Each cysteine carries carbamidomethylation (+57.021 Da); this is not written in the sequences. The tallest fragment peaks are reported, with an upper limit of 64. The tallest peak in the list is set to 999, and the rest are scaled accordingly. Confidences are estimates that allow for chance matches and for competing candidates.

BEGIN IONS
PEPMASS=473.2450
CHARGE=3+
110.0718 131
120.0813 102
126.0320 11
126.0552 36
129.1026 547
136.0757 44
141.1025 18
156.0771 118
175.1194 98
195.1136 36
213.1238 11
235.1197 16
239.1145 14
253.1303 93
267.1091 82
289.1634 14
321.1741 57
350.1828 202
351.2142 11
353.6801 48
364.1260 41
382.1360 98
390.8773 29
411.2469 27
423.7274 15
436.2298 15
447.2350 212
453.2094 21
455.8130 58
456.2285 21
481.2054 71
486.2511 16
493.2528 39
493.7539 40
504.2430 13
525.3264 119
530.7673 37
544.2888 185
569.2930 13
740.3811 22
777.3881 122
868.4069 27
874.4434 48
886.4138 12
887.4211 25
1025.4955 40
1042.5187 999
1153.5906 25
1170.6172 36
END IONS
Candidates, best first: {"HEDVKPAPPPPPH": 0.99}
Monoisotopic mass: 1416.7150 Da | Precursor error: -1.3 ppm | Intensity explained: 38% | Bonds covered: 10 of 12 | Source protein: protein-tyrosine-phosphatase (A0A913X3Y5) | Protein positions: 545-557 | Observed mass: 1416.713 Da | Stretches of unproven order: H1-E2, K5-P6
Annotation: 110.07 = immonium H; 156.08 = y1; 235.12 = y2-H2O; 239.11 = a2; 253.13 = y2; 267.11 = b2; 321.17 = y6(2+); 350.18 = y3; 353.68 = b6(2+); 364.13 = b3-H2O; 382.14 = b3; 447.24 = y4; 453.21 = a4; 481.21 = b4; 486.25 = b9(2+); 544.29 = y5; 777.39 = b7; 874.44 = b8

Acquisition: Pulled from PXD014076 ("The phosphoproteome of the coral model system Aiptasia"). Organism(s): Exaiptasia diaphana. Phosphoproteomics of the sea anemone Aiptasia comparing aposymbiotic (symbiont-free) and symbiotic anemones. Urea lysis, FASP trypsin/Lys-C digestion, high pH reversed-phase fractionation, TiO2 phosphopeptide enrichment, nanoLC on C18 with Q Exactive HF (DDA) or Orbitrap Fusion Lumos (DIA). Protease for the digest: trypsin. Fragments with a clear isotope pattern were recalculated as singly charged ions.